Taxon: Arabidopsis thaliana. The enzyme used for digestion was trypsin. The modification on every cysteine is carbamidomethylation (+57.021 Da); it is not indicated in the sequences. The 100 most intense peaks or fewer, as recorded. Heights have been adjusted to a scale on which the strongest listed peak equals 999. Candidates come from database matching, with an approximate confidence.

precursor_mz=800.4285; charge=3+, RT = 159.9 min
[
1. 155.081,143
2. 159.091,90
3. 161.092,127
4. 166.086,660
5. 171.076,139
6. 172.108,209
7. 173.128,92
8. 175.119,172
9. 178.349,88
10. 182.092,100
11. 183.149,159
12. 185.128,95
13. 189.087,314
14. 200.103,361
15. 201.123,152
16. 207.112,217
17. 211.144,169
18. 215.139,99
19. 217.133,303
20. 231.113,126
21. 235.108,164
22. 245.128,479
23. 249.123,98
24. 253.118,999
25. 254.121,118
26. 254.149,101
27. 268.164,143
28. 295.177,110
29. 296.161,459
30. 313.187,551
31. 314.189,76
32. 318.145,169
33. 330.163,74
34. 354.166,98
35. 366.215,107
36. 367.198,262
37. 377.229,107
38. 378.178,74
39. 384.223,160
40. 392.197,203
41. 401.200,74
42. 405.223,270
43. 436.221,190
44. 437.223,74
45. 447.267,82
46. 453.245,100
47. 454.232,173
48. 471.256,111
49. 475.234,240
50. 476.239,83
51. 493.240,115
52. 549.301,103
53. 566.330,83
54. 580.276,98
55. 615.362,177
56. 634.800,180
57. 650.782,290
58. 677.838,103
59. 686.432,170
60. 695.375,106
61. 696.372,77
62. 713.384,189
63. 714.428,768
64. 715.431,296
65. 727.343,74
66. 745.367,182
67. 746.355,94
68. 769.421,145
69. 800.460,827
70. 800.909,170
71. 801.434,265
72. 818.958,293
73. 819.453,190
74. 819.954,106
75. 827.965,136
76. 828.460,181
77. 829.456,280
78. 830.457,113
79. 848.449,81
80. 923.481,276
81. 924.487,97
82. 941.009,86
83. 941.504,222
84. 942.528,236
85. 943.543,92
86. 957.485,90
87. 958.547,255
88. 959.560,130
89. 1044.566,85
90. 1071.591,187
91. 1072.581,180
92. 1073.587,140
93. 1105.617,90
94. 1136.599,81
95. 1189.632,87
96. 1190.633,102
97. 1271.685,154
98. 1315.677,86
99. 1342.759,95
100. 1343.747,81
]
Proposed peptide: QALASLEIDPGLHPLVPFFTSF (0.99)
Mods: none
Formula: C115H171N25O31
Theoretical neutral mass: 2398.2573 Da
Precursor mass error: +2.7 ppm
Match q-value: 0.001
Order taken from the database: Q1-A2, L6-E7, I8-V16, P17-F19
Matched peaks: 166.086 is y1 | 172.108 is a2 | 182.092 is b2-H2O | 200.103 is b2 | 235.108 is y2-H2O | 253.118 is y2 | 254.121 is y2 iso1 | 268.164 is int(PGL) | 295.177 is b3-H2O | 296.161 is b3-NH3 | 313.187 is b3 | 314.189 is b3 iso1 | 330.163 is int(SLE) | 354.166 is y3 | 366.215 is b4-H2O | 367.198 is b4-NH3 | 384.223 is b4 | 392.197 is int(PFF) | 401.200 is int(ASLE) | 405.223 is int(PGLH) | 453.245 is b5-H2O | 454.232 is b5-NH3 | 471.256 is b5 | 493.240 is int(PFFT) | 566.330 is b6-H2O | 580.276 is int(PFFTS) | 615.362 is int(PGLHPL) | 695.375 is b7-H2O | 713.384 is b7 | 727.343 is y6-H2O | 769.421 is b15-H2O^2+ | 818.958 is b16-H2O^2+ | 819.453 is b16-H2O^2+ iso1 | 819.954 is b16-H2O^2+ iso2 | 827.965 is b16^2+ | 828.460 is b16^2+ iso1 | 923.481 is b9-H2O | 924.487 is b9-H2O iso1 | 941.009 is b18-H2O^2+ | 1190.633 is b12-H2O